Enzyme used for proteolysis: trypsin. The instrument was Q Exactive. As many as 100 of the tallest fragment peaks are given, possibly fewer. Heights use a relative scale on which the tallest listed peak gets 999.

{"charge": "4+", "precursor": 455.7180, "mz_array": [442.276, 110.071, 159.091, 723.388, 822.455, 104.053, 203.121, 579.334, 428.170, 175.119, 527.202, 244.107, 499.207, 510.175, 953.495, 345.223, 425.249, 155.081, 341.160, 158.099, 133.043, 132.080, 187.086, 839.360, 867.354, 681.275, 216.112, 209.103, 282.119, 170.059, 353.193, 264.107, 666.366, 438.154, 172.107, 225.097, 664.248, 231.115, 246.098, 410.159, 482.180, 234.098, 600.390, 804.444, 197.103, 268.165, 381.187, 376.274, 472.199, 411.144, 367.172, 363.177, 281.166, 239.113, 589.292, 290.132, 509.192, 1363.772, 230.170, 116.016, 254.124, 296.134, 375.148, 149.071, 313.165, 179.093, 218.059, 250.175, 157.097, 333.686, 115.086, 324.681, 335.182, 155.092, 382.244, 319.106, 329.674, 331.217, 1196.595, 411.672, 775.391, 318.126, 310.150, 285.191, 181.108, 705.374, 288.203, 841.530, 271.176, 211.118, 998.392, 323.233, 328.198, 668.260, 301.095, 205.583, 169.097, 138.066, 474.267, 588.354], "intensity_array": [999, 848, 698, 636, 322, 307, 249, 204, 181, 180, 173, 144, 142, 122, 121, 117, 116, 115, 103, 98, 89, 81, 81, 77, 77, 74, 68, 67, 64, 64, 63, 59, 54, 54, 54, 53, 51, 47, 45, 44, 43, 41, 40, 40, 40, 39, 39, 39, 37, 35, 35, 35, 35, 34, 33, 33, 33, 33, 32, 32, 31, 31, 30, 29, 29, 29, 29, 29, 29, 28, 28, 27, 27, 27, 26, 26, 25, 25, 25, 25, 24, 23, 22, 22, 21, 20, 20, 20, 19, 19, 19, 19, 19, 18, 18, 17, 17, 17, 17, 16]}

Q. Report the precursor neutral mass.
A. 1818.843 Da, from (m/z − 1.00728) × 4.

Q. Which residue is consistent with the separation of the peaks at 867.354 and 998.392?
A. The step is 131.038; methionine (M) has residue mass 131.040 and matches it.

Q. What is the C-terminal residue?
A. Arginine, i.e. R.

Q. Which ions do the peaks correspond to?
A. 175.119 = y1 | 288.203 = y2 | 345.223 = y3 | 442.276 = y4 | 579.334 = y5 | 666.366 = y6 | 333.686 = y6++ | 723.388 = y7 | 822.455 = y8 | 953.495 = y9 | 1196.595 = y11 | 218.059 = b2 | 319.106 = b3 | 527.202 = b5 | 264.107 = b5++ | 681.275 = b7 | 867.354 = b8 | 998.392 = b9 | 271.176 = y2-NH3 | 328.198 = y3-NH3 | 425.249 = y4-NH3 | 324.681 = y6-H2O++ | 705.374 = y7-H2O | 353.193 = y7-H2O++ | 804.444 = y8-H2O | 301.095 = b3-H2O | 438.154 = b4-H2O | 509.192 = b5-H2O | 133.043 = a1 | 499.207 = a5 | 839.360 = a8 | 155.081 = int PG | 157.097 = int VG | 169.097 = int AP | 181.108 = int HA-CO | 197.103 = int SH-CO | 203.121 = int MV-CO | 209.103 = int HA | 211.118 = int TH-CO | 216.112 = int GW-CO | 225.097 = int SH | 231.115 = int MV | 239.113 = int TH | 244.107 = int GW | 268.165 = int PGL | 282.119 = int GSH | 290.132 = int WM-CO | 296.134 = int GTH | 310.150 = int THA | 318.126 = int WM | 341.160 = int PGW | 363.177 = int HAPG | 367.172 = int GTHA | 375.148 = int GWM | 381.187 = int VGSH | 472.199 = int PGWM | 104.053 = immonium M | 110.071 = immonium H | 159.091 = immonium W

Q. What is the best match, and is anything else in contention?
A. C[Carbamidomethyl]GTHAPGWMVGSHPGLR - 0.99

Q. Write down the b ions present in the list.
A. b2, b3, b5, b7, b8 and b9.

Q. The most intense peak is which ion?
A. m/z 442.276 is due to y4, that is, the last 4 residues (PGLR), charge 1+.

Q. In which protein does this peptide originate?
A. Cadherin domain-containing protein (NEMVEDRAFT_v1g207195, A7S5P0), residues 230 to 246 (other genes whose proteins hold it: 1).

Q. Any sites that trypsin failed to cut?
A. It has none.